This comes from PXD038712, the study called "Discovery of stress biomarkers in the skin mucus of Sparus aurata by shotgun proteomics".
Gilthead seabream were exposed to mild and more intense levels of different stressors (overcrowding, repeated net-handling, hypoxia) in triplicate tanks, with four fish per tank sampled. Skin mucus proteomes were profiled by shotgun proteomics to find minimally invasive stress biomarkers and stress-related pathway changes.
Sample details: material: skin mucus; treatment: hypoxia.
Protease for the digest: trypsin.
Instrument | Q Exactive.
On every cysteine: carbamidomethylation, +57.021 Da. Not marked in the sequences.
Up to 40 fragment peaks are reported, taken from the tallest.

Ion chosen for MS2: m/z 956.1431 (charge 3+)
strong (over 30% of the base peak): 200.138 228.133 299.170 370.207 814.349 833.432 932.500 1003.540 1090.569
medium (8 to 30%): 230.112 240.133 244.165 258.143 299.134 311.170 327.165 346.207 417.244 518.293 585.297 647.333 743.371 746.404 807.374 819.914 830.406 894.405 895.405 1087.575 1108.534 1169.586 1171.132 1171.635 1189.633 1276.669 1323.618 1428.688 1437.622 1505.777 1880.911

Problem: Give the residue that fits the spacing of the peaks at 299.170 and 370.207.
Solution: A difference of 71.037 is observed; it matches alanine (A), residue mass 71.037.

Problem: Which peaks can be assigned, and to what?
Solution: 228.133 [b2] | 1090.569 [y11] | 299.170 [b3] | 200.138 [a2] | 833.432 [y8] | 370.207 [b4] | 932.500 [y9] | 1003.540 [y10] | 1276.669 [y13] | 518.293 [y5] | 746.404 [y7] | 1171.635 [y12-18] | 346.207 [y3] | 240.133 [internal AAP] | 647.333 [y6] | 1189.633 [y12] | 1505.777 [y15] | 230.112 [internal TQ] | 417.244 [y4] | 258.143 [y2-17] | 327.165 [internal AAPS]

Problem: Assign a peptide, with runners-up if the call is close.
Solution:
1. NIAAPSTSVSSASGMTQSVSAVSVETAAQK [99%]

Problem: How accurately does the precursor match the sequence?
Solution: Theory gives m/z 956.1415; the error is then +1.7 ppm.